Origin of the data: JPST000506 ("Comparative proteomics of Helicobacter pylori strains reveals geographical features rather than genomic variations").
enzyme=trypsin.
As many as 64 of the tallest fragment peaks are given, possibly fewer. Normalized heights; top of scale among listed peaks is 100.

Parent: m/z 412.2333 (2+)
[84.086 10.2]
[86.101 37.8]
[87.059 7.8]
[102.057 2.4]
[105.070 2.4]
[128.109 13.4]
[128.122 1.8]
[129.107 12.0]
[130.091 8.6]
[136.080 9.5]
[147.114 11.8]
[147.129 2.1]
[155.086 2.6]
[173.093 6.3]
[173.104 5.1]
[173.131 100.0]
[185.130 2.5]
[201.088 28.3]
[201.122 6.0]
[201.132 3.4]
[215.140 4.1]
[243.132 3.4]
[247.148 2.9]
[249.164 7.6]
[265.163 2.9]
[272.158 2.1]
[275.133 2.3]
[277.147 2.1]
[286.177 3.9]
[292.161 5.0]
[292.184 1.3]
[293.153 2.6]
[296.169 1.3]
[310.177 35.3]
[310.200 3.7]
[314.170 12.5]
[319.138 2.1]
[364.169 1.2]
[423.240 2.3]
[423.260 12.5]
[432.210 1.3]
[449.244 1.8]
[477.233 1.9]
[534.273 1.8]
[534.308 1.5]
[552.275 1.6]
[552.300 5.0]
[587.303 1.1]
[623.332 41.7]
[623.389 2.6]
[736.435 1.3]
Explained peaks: y_1 +K = 147.11, y_2 +Y = 310.18, y_3 +I = 423.26, y_4 +E = 552.30, y_5 +A = 623.33, y_6 +I = 736.44, b_2 +SI = 201.12, b_3 +A = 272.16, y_2-NH3 = 293.15, a_2 = 173.13, internal AE-CO = 173.09, internal IA = 185.13, internal AE = 201.09, internal EI-CO = 215.14, internal EI = 243.13, internal IAE = 314.17, internal AEIY = 477.23
Match: SIAEIYK
Chance of being right: 0.99
Close rivals: none
Precursor mass error: +4.0 ppm
Bonds covered: 6 of 6
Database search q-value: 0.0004